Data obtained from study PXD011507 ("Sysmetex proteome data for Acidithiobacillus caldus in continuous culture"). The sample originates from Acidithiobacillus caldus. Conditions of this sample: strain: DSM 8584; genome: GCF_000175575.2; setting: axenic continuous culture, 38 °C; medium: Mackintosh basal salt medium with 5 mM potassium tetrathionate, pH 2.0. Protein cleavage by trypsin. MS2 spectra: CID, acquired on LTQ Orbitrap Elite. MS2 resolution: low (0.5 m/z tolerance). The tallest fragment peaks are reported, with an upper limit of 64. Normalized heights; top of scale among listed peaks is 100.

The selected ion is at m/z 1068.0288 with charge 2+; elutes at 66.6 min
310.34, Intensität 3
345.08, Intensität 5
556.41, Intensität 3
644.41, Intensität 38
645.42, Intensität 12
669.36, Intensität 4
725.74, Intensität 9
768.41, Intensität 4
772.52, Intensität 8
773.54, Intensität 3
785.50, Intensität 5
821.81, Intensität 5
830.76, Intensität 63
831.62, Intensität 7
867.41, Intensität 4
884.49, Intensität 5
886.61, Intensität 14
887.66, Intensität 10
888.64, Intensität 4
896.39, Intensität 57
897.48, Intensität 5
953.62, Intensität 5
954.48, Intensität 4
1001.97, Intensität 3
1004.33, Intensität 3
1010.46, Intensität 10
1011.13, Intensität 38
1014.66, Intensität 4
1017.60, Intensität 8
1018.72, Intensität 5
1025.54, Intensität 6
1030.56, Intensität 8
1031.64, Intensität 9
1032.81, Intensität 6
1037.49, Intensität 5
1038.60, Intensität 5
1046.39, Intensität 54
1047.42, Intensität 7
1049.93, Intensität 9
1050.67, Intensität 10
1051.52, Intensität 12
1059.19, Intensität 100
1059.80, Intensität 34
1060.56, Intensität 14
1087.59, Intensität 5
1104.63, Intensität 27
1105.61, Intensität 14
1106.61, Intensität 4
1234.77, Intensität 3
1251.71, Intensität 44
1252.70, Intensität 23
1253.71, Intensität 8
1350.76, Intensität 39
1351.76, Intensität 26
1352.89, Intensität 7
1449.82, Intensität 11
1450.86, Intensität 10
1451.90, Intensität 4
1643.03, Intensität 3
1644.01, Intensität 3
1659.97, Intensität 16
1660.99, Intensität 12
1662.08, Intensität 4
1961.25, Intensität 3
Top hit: DNDMPIVVFSMNKPGALMR
Posterior probability: 99%
Modifications: none | Formula: C92H151N25O27S3 | Calculated monoisotopic mass: 2134.0373 Da | Mass error: +2.7 ppm | Intensity explained: 70% | Backbone bonds with an ion: 12 of 18 | Source protein: Uridylate kinase (pyrH, A0A1E7Z0Q3) | Protein's organism: Acidithiobacillus caldus
Marked peaks: y6 (644.41); y7 (772.52); y8 (886.61); y9 (1017.60); y10 (1104.63); y11 (1251.71); y12 (1350.76); y13 (1449.82); y13^2 (725.74); y15 (1659.97); y15^2 (830.76); y16^2 (896.39); y17^2 (953.62); y18^2 (1010.46); b3 (345.08); b7 (785.50); b8 (884.49); b9 (1031.64); y10-NH3 (1087.59); y11-NH3 (1234.77); y15-NH3 (1643.03); b6-NH3 (669.36); b7-NH3 (768.41); b8-NH3 (867.41); b9-NH3 (1014.66); precursor-H2O^2 (1059.19); y6+i (645.42); y7+i (773.54); y8+i (887.66); y9+i (1018.72); b9+i (1032.81); y10+i (1105.61); y11+i (1252.70); y12+i (1351.76); y13+i (1450.86); y15-NH3+i (1644.01); y15+i (1660.99)